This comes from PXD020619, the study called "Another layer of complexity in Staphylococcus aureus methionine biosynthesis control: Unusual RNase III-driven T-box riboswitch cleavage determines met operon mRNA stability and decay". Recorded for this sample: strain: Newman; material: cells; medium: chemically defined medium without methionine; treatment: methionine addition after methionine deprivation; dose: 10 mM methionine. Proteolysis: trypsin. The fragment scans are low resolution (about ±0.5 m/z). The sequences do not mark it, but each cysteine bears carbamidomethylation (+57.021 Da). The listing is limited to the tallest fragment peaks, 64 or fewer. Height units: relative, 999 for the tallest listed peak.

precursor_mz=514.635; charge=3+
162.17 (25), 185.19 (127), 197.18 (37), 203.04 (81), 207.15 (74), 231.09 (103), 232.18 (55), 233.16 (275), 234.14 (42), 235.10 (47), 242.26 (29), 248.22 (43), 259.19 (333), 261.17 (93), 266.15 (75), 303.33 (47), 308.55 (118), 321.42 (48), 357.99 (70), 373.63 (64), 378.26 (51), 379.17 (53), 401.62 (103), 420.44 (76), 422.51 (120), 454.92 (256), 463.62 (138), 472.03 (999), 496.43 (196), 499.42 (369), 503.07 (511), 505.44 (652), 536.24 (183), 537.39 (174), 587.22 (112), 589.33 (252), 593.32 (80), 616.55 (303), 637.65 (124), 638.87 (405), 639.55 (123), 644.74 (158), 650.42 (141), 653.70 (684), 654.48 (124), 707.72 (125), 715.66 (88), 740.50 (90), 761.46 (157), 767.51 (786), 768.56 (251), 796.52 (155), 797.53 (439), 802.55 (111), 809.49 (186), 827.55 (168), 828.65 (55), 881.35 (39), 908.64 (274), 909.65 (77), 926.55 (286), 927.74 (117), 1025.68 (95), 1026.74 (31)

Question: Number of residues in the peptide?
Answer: Length: 14 residues.

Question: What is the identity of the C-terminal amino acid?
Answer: The residue is arginine (R).

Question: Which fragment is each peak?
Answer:
185.19 y1
321.42 y2
420.44 y3
259.19 y4++
616.55 y5
715.66 y6
802.55 y7
589.33 y10++
638.87 y11++
707.72 y12++
472.03 y12+++
266.15 b3
593.32 b6
740.50 b7
827.55 b8
926.55 b9
1025.68 b10
303.33 y2-H2O
499.42 y4-H2O
248.22 b3-H2O
809.49 b8-H2O
908.64 b9-H2O
454.92 b9-H2O++
828.65 b8 13C
909.65 b9-H2O 13C
927.74 b9 13C
1026.74 b10 13C

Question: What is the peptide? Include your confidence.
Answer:
#1 GAHVDLFSVVPVK[+8.0142]R[+10.0083]	99%